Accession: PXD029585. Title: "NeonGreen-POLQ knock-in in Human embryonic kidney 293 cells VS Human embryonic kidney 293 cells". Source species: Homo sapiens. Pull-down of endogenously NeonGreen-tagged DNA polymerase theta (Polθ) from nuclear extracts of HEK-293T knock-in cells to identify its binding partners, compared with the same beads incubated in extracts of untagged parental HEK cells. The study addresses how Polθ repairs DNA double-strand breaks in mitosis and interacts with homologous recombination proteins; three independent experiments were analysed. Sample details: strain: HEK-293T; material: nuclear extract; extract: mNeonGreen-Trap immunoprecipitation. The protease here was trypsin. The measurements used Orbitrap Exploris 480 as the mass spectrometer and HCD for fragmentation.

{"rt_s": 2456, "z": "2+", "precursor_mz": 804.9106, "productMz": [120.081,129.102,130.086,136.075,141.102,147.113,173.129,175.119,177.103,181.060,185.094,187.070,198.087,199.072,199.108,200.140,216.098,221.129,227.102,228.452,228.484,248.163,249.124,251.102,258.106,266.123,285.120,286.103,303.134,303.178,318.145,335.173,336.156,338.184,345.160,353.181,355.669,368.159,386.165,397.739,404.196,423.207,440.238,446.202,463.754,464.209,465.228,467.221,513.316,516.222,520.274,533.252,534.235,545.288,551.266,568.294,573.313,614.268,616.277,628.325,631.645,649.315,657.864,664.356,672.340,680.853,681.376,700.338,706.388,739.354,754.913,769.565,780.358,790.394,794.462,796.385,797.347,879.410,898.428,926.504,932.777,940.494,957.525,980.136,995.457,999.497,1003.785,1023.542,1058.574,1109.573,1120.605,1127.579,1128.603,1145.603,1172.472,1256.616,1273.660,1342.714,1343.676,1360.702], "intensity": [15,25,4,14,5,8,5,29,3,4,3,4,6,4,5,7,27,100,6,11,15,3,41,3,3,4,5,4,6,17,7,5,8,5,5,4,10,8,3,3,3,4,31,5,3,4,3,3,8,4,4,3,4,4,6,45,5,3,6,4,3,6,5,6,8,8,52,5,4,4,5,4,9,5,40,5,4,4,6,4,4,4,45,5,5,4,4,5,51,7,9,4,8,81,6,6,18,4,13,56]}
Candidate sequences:
1. TFSQSTYLIQHQR, 99%
Modifications: none
Theoretical neutral mass: 1607.8056 Da
Precursor error: +0.6 ppm
Bond coverage: 11 of 12
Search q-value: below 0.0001
Fragment annotation: {"120.081": "F immonium", "136.075": "Y immonium", "175.119": "y1", "198.087": "internal-SQ-H2O", "216.098": "internal-SQ", "221.129": "a2", "249.124": "b2", "266.123": "internal-QH", "303.178": "y2", "318.145": "b3-H2O", "336.156": "b3", "397.739": "y6++", "423.207": "y3-NH3", "440.238": "y3", "446.202": "b4-H2O", "464.209": "b4", "551.266": "y4-NH3", "568.294": "y4", "573.313": "y9++", "628.325": "y10-H2O++", "664.356": "y5-NH3", "672.340": "y11-NH3++", "680.853": "y11++", "681.376": "y5", "794.462": "y6", "797.347": "b7-H2O", "940.494": "y7-NH3", "957.525": "y7", "1058.574": "y8", "1145.603": "y9", "1273.660": "y10", "1343.676": "y11-NH3", "1360.702": "y11"}